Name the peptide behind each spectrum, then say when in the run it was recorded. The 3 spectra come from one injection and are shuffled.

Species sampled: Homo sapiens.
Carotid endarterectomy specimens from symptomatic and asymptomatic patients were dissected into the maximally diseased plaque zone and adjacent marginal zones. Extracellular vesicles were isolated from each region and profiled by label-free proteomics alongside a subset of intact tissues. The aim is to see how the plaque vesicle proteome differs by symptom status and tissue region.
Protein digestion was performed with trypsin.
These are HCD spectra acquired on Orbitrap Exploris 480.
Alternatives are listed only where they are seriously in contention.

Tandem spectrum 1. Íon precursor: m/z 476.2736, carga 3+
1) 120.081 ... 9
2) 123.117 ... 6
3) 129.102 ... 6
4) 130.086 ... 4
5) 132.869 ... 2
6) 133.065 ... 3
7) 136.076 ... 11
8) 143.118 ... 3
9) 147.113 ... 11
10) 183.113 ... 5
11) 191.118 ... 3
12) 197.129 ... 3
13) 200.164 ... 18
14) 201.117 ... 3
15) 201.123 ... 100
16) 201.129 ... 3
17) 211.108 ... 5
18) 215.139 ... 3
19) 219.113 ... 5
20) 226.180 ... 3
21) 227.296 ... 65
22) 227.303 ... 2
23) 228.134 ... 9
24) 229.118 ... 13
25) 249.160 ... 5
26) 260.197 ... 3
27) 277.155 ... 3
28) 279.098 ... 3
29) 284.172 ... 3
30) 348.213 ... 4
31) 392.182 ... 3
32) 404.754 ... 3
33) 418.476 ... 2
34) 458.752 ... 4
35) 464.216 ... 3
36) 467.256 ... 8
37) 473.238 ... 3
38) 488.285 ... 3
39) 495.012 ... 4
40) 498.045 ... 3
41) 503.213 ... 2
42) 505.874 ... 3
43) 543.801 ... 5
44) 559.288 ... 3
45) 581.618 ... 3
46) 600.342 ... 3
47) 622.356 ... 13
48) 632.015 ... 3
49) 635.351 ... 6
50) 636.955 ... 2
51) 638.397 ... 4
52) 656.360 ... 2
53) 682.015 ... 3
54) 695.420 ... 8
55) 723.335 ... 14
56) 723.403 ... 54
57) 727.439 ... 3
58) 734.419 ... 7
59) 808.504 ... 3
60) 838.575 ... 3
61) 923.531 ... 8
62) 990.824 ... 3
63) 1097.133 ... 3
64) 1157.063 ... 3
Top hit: VQLYDLGLQIHK
Match probability: 0.99
Also possible: none
Annotation: 147.113 is y1 | 284.172 is y2 | 638.397 is y5 | 695.420 is y6 | 348.213 is y6++ | 808.504 is y7 | 404.754 is y7++ | 923.531 is y8 | 543.801 is y9++ | 600.342 is y10++ | 228.134 is b2 | 129.102 is y1-H2O | 130.086 is y1-NH3 | 211.108 is b2-NH3 | 136.076 is imm(Y)
RT (min): 51.3

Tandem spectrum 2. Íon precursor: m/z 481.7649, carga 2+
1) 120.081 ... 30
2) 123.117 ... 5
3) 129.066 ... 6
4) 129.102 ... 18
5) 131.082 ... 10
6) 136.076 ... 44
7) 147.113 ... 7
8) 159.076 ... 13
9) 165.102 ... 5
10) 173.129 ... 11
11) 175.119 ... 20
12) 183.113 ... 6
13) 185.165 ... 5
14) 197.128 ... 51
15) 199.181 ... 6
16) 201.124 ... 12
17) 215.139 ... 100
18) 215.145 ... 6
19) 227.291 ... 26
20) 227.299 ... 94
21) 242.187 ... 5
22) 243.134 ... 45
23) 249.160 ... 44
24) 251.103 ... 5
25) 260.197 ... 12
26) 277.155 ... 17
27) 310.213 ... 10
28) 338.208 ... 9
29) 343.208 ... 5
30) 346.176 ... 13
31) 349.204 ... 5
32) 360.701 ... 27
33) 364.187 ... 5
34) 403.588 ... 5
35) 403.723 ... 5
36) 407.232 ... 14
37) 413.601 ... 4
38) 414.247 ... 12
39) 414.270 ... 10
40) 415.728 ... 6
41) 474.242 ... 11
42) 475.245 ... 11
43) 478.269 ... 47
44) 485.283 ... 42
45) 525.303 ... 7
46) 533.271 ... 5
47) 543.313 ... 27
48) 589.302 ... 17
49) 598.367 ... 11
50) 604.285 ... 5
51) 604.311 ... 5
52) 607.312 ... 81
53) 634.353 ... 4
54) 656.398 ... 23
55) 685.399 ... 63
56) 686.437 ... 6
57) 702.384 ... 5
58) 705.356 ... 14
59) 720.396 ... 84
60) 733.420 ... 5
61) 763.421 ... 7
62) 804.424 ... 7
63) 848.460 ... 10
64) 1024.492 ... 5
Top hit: EIIEAM[Oxidation]LK
Match probability: 0.99
Also possible: none
Annotation: 147.113 is y1 | 260.197 is y2 | 407.232 is y3 | 478.269 is y4 | 607.312 is y5 | 720.396 is y6 | 360.701 is y6++ | 243.134 is b2 | 129.102 is y1-H2O | 242.187 is y2-H2O | 414.270 is y4-CH4SO | 543.313 is y5-CH4SO | 589.302 is y5-H2O | 656.398 is y6-CH4SO | 702.384 is y6-H2O | 338.208 is b3-H2O | 215.139 is a2
Another precursor seems to contribute: LYSIAAPAR/2 at m/z 481.28, with 175.119 is y1 | 277.155 is b2 | 343.208 is y3 | 364.187 is b3 | 414.247 is y4 | 485.283 is y5 | 598.367 is y6 | 685.399 is y7 | 848.460 is y8
RT (min): 29.5

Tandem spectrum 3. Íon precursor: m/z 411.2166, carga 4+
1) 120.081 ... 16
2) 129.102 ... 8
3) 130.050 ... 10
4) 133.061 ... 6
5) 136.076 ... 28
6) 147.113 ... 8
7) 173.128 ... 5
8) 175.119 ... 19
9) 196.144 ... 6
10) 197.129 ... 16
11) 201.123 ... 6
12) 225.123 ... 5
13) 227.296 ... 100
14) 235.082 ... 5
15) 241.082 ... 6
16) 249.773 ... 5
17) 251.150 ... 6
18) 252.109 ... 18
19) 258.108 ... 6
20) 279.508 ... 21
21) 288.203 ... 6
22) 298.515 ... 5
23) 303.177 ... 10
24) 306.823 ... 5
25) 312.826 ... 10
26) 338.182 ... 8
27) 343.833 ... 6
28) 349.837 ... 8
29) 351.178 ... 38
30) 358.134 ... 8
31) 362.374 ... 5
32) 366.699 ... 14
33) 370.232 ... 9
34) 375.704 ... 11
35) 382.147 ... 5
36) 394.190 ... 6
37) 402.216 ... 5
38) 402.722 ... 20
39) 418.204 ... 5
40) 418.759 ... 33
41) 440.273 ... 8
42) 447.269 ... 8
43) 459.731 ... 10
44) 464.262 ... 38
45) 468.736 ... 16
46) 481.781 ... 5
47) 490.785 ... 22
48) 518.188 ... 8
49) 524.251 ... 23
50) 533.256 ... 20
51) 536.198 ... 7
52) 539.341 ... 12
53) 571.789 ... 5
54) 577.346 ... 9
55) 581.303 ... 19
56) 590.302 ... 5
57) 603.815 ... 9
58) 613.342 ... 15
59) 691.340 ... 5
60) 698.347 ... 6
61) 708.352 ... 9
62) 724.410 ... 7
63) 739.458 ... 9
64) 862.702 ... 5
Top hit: NHVLLEDAHSHTLR
Match probability: 0.99
Also possible: none
Annotation: 175.119 is y1 | 288.203 is y2 | 613.342 is y5 | 375.704 is y6++ | 468.736 is y8++ | 312.826 is y8+++ | 533.256 is y9++ | 252.109 is b2 | 351.178 is b3 | 464.262 is b4 | 577.346 is b5 | 366.699 is y6-H2O++ | 402.216 is y7-H2O++ | 459.731 is y8-H2O++ | 524.251 is y9-H2O++ | 235.082 is b2-NH3
RT (min): 14.1